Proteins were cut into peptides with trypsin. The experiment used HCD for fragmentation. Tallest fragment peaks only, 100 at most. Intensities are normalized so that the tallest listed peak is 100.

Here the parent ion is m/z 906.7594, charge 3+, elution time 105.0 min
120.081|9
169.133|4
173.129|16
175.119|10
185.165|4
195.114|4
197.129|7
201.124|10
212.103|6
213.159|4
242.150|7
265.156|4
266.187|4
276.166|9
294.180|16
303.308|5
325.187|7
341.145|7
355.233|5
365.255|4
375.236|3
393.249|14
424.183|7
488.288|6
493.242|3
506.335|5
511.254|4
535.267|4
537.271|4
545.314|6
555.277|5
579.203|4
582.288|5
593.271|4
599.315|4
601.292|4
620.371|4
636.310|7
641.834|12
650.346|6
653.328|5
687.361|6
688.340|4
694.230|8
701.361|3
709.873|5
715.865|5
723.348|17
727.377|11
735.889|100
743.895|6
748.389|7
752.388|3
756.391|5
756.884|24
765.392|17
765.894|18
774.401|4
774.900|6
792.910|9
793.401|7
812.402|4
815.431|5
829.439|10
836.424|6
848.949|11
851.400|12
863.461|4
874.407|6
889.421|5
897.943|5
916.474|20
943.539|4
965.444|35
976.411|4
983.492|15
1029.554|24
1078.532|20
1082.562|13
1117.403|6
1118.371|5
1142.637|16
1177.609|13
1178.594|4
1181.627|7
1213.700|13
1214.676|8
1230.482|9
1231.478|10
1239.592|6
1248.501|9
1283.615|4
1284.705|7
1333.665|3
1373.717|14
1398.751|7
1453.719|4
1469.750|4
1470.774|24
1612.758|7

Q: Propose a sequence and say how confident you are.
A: FSDNDDPNETLPPVVLNQSTC[Carbamidomethyl]SLR (firm)

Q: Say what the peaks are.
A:
175.119  y1
375.236  y3
535.267  y4
636.310  y5
723.348  y6
851.400  y7
965.444  y8
1078.532  y9
1177.609  y10
1373.717  y12
687.361  y12^2
1470.774  y13
735.889  y13^2
579.203  b5
694.230  b6
1248.501  b11
727.377  y13-NH3^2
1117.403  b10-H2O
1230.482  b11-H2O
1231.478  b11-NH3
294.180  internal-PPV
341.145  internal-PNE
393.249  internal-PPVV
506.335  internal-PPVVL
555.277  internal-PNETL
120.081  imm(F)